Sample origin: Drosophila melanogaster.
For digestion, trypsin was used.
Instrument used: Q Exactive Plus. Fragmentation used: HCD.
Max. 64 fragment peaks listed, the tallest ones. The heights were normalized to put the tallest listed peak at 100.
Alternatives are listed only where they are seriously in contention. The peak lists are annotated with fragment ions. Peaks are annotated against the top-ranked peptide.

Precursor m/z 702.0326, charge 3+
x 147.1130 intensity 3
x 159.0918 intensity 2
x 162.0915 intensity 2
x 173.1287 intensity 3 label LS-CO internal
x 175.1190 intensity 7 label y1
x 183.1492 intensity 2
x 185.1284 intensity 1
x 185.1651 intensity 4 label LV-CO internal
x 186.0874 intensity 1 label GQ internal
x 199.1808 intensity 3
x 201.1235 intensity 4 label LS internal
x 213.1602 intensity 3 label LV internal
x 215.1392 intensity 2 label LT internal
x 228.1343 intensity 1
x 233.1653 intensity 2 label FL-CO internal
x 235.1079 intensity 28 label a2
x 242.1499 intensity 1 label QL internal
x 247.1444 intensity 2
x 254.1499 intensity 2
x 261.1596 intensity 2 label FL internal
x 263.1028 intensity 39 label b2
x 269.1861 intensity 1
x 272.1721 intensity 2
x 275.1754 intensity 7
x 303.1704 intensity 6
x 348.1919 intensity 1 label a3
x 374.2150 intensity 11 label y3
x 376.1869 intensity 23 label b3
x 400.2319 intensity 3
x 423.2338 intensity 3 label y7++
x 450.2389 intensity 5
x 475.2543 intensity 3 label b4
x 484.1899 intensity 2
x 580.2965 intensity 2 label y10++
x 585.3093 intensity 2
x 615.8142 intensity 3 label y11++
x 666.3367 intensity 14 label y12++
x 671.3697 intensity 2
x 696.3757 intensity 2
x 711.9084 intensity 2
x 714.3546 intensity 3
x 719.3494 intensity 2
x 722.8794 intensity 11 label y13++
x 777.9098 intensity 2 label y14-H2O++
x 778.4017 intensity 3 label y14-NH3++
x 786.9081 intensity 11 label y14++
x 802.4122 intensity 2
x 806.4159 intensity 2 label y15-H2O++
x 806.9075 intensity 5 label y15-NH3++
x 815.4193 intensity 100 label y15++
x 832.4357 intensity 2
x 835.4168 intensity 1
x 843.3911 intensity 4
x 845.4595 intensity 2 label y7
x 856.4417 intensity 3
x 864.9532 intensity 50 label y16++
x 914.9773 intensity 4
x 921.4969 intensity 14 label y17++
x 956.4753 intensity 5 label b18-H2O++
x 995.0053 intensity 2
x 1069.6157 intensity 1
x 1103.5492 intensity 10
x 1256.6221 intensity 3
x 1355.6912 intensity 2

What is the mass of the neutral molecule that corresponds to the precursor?
Mass (neutral) 2103.076 Da, computed as (m/z − 1.00728) × 3.

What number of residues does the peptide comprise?
Its length is 19 residues.

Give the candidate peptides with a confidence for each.
DFLVGQLTAQADRLSDQAR (firm, 99%)

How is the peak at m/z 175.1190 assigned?
m/z: 175.1190 | Ion: y1 | Description: the last residue (R), charge 1+

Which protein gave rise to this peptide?
DNA topoisomerase 2 (Top2, P15348), residues 1017 to 1035.

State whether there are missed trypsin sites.
1 missed, following R13.

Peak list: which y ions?
y1, y3, y7, y10, y11, y12, y13, y14, y15, y16 and y17.